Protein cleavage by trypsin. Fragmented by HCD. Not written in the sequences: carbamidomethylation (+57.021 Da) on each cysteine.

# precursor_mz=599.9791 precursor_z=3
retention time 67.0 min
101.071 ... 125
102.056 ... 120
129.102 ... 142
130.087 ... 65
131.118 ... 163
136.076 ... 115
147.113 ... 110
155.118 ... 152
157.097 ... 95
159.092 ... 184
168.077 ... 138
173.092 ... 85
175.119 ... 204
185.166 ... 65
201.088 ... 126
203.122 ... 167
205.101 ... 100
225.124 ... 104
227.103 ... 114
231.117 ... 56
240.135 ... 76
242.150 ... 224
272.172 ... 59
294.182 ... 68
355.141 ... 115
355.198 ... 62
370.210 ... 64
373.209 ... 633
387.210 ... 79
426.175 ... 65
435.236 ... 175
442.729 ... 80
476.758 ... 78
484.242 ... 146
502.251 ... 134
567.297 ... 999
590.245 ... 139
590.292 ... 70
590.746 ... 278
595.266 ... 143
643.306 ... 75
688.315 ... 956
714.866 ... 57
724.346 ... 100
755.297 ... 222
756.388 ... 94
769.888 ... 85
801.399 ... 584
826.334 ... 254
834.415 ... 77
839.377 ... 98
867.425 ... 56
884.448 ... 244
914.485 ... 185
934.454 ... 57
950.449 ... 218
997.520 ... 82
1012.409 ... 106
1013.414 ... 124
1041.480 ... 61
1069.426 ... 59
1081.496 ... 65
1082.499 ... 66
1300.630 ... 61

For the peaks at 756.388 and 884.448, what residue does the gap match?
The match is glutamine (Q): gap 128.060, residue mass 128.059.

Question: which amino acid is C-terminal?
Lysine, i.e. K.

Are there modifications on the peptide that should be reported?
Nope.

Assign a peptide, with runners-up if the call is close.
1. LQQKEEQLLGEEPEK | very strong

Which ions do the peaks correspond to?
- y1, 147.113
- y3, 373.209
- y4, 502.251
- y6, 688.315
- y7, 801.399
- y8, 914.485
- y11, 1300.630
- y12++, 714.866
- b2, 242.150
- b3, 370.210
- b6, 756.388
- b7, 884.448
- b7++, 442.729
- y1-H2O, 129.102
- y1-NH3, 130.087
- y3-H2O, 355.198
- y4-H2O, 484.242
- y13-H2O++, 769.888
- y14-NH3++, 834.415
- b2-NH3, 225.124
- b7-NH3, 867.425
- int EP, 227.103
- Imm-Q, 101.071
- Imm-E, 102.056